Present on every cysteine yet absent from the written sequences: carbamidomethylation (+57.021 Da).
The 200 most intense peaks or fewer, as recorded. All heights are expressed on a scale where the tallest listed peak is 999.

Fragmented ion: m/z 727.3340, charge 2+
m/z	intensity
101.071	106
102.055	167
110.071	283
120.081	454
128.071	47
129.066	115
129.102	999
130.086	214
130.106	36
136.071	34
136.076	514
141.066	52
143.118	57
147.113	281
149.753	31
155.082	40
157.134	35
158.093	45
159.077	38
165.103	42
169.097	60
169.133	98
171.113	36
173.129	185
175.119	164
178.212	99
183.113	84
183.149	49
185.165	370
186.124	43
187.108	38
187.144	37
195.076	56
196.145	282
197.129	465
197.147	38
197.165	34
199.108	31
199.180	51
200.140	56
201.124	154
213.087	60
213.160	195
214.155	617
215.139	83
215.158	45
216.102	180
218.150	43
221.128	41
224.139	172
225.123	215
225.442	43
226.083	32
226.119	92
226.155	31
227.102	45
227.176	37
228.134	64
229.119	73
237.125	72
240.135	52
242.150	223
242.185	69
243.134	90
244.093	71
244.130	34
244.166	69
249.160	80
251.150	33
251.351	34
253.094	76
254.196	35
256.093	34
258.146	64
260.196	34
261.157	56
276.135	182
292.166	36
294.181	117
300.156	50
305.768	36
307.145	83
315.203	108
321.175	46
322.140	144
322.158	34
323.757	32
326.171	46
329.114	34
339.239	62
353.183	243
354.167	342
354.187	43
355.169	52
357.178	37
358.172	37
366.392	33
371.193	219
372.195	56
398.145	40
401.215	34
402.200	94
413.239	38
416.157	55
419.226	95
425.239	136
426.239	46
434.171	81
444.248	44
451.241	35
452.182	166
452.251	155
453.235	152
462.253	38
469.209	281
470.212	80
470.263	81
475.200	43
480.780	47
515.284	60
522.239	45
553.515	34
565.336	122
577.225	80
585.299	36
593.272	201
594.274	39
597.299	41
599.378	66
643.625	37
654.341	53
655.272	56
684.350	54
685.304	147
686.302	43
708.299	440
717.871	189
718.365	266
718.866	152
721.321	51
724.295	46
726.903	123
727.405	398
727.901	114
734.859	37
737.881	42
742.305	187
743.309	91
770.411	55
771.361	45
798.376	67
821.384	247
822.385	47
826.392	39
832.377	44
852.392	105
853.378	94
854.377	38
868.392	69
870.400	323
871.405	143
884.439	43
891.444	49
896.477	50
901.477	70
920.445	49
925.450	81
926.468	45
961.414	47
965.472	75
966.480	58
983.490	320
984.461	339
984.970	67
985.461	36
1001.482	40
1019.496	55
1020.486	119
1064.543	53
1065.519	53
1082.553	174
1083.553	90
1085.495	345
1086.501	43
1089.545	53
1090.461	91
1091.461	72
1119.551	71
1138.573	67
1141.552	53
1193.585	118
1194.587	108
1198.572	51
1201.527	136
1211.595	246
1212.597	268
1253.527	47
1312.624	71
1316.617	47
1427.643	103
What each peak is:
m/z 175.119: y1 +R
m/z 469.209: y3 +IT[+79.9663]
m/z 242.150: b2 +QI
m/z 371.193: b3 +E
m/z 742.305: b5 +KY[+79.9663]
m/z 870.400: b6 +K
m/z 984.461: b7 +N
m/z 158.093: y1-NH3
m/z 452.182: y3-NH3
m/z 224.139: b2-H2O
m/z 225.123: b2-NH3
m/z 353.183: b3-H2O
m/z 354.167: b3-NH3
m/z 724.295: b5-H2O
m/z 852.392: b6-H2O
m/z 853.378: b6-NH3
m/z 101.071: a1
m/z 214.155: a2
m/z 102.055: E immonium
m/z 136.076: Y immonium
m/z 215.158: a2 13C
m/z 354.187: b3-H2O 13C
m/z 355.169: b3-NH3 13C
m/z 372.195: b3 13C
m/z 470.212: y3 13C
m/z 743.309: b5 13C
m/z 854.377: b6-NH3 13C
m/z 871.405: b6 13C
m/z 985.461: b7 13C
Sequence: QIEKY[+79.9663]KNIT[+79.9663]R picked at isotope +1
How sure: favoured, 80%
Other possibilities: QIEKY[+79.9663]KN[+0.9840]IT[+79.9663]R (outside chance, 10%)
Neutral mass: 1452.653 Da (M+1 peak)

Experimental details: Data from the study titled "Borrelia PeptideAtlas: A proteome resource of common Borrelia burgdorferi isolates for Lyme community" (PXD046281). The sample derives from Borreliella burgdorferi.